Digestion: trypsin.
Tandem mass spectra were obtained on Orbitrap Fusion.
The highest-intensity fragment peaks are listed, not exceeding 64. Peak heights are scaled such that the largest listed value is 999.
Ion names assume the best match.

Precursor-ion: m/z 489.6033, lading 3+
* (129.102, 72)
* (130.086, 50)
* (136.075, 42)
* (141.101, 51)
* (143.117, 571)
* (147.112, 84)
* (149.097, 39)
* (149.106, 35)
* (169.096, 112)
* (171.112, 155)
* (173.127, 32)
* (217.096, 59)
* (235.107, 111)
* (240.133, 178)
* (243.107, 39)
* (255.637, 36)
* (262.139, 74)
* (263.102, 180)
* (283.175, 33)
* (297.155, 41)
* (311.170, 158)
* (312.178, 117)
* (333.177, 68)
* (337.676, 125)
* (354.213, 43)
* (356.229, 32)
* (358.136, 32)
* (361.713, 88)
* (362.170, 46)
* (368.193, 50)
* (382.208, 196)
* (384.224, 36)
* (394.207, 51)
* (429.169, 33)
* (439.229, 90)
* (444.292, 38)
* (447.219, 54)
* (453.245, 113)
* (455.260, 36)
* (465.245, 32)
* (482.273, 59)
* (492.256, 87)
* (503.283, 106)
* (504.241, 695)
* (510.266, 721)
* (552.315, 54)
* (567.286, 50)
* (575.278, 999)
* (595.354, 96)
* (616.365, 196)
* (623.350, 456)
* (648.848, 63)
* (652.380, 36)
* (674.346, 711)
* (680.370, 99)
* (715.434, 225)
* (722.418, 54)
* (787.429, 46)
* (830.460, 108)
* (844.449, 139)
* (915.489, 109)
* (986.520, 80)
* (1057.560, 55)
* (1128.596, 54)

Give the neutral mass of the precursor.
Multiplying (m/z − 1.00728) by 3 gives a neutral mass of 1465.788 Da.

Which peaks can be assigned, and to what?
| m/z | ion |
|---|---|
| 147.112 | y1 +K |
| 262.139 | y2 +D |
| 333.177 | y3 +A |
| 447.219 | y4 +N |
| 504.241 | y5 +G |
| 575.278 | y6 +A |
| 674.346 | y7 +V |
| 337.676 | y7++ |
| 787.429 | y8 +I |
| 844.449 | y9 +G |
| 915.489 | y10 +A |
| 986.520 | y11 +A |
| 1057.560 | y12 +A |
| 1128.596 | y13 +A |
| 648.848 | y15++ +PA |
| 171.112 | b2 +GI |
| 552.315 | b7 |
| 623.350 | b8 +A |
| 680.370 | b9 +G |
| 129.102 | y1-H2O |
| 130.086 | y1-NH3 |
| 143.117 | a2 |
| 595.354 | a8 |
| 652.380 | a9 |
| 141.101 | internal-PA-CO |
| 169.096 | internal-PA |
| 240.133 | internal-PAA |
| 243.107 | internal-AGN |
| 311.170 | internal-PAAA |
| 358.136 | internal-GNAD |
| 382.208 | internal-PAAAA |
| 453.245 | internal-PAAAAA |

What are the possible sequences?
GIPAAAAAGIVAGNADK (99%)